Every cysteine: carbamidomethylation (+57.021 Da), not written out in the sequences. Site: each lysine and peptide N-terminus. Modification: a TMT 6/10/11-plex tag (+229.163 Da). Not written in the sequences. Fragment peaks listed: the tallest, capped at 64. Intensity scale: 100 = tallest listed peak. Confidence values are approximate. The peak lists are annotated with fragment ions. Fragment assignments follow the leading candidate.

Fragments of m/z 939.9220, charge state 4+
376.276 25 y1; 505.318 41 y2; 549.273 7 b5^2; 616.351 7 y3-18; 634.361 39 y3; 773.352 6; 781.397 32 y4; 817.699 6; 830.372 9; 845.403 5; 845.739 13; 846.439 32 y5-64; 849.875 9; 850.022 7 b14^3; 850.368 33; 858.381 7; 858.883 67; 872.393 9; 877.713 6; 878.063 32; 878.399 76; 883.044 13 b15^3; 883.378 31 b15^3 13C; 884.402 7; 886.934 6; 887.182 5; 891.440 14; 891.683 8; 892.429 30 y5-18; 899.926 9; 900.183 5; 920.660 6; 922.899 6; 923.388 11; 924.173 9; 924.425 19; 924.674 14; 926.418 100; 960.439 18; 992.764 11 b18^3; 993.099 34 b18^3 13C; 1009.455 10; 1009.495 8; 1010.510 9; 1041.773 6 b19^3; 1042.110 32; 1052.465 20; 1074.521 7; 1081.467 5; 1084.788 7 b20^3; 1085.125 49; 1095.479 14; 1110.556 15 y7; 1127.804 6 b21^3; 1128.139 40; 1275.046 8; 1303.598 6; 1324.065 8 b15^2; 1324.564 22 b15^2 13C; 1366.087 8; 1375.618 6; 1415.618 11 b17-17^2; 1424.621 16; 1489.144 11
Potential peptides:
1. NKNS[+79.9663]DKS[+79.9663]ET[+79.9663]NDEEEVTVEM[+15.9949]EEK (0.80)
Measured neutral mass: 3755.659 Da

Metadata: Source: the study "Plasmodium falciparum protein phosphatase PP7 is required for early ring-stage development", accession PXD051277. Organism of origin: Plasmodium falciparum 3D7. Sample conditions: strain: 3D7 DiCre PP7-HA:loxP; material: schizonts (saponin-lysed parasite pellet); medium: RPMI 1640 with Albumax II in human erythrocytes; extract: SMOAC phosphopeptide enrichment, basic reversed-phase fractionation; tmt channels: vehicle (DMSO) vs rapamycin-induced PP7 disruption, 5 each; fraction: fraction 4. The digestion used trypsin. Which instrument and fragmentation? Orbitrap Eclipse and CID.